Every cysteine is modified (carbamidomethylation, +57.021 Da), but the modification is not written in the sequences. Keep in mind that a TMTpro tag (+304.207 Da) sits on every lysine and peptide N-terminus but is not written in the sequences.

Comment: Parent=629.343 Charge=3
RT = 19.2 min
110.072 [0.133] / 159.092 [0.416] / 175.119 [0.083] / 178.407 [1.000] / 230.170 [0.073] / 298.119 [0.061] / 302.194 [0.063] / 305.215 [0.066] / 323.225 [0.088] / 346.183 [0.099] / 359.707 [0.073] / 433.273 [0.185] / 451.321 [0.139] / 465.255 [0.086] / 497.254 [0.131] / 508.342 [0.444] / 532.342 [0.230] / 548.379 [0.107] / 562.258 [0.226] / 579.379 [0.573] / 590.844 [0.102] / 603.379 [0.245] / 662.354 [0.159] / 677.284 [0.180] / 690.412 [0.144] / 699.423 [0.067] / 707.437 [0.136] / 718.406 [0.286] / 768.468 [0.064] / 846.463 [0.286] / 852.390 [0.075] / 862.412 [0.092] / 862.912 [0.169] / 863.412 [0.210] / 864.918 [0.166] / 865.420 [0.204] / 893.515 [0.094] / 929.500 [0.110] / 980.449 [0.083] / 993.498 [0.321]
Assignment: QVADQM[Oxidation]WQAGK
Conf.: 99%
Also possible: none
PTMs: oxidation on M6
Formula: C70[13C]14H134N18[15N]4O24S
Bonds covered: 10 of 10
Species: Homo sapiens
Stretches of unproven order: none
Peaks accounted for: 451.321 [y1 +K]; 508.342 [y2 +G]; 579.379 [y3 +A]; 707.437 [y4 +Q]; 893.515 [y5 +W]; 433.273 [b1 +Q]; 532.342 [b2 +V]; 603.379 [b3 +A]; 718.406 [b4 +D]; 846.463 [b5 +Q]; 993.498 [b6 +M[Oxidation]]; 690.412 [y4-17]; 929.500 [b6-64]; 159.092 [imm(W)]; 305.215 [intact tag]

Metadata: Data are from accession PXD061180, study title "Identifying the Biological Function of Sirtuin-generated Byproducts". In terms of species, the sample is from Homo sapiens. Cleaved with trypsin. Data were collected with HCD fragmentation on Orbitrap Fusion Lumos.